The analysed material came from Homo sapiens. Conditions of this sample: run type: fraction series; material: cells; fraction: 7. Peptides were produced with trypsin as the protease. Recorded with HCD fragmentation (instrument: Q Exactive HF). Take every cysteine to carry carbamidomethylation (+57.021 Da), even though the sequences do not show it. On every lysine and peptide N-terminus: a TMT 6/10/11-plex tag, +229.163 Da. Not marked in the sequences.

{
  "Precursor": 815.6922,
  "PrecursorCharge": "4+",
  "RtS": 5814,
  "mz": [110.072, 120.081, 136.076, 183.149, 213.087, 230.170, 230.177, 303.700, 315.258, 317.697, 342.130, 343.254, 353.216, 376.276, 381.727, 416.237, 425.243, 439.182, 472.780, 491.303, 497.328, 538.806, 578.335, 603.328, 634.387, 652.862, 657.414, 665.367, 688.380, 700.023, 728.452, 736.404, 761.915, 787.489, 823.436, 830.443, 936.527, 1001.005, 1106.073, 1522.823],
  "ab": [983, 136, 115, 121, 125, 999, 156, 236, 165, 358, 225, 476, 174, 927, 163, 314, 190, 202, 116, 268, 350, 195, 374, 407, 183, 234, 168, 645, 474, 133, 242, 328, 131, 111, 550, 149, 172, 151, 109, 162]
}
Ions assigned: 376.276 -> y1 | 491.303 -> y2 | 578.335 -> y3 | 665.367 -> y4 | 736.404 -> y5 | 823.436 -> y6 | 936.527 -> y7 | 343.254 -> b1 | 497.328 -> b3 | 634.387 -> b4 | 317.697 -> b4^2 | 353.216 -> b5^2 | 381.727 -> b6^2 | 425.243 -> b7^2 | 538.806 -> b9^2 | 603.328 -> b10^2 | 652.862 -> b11^2 | 688.380 -> b12^2 | 1522.823 -> b13 | 761.915 -> b13^2 | 830.443 -> b14^2 | 1001.005 -> b17^2 | 700.023 -> b18^3 | 1106.073 -> b19^2 | 416.237 -> b7-18^2 | 472.780 -> b8-18^2 | 315.258 -> a1 | 213.087 -> int. PD | 342.130 -> int. PDE | 439.182 -> int. PDEP | 110.072 -> immonium H | 120.081 -> immonium F | 230.170 -> whole tag
Ranked matches:
1) LPGHAGSINEVAFHPDEPIIISASSDK	0.99
Modified residues: only the fixed ones
Calculated monoisotopic mass: 3258.7290 Da
Matched intensity: 90%
Backbone bonds with an ion: 22 of 26
Observed mass: 3258.740 Da
Residues whose order the peaks leave open: P2-G3, I8-N9, P15-E17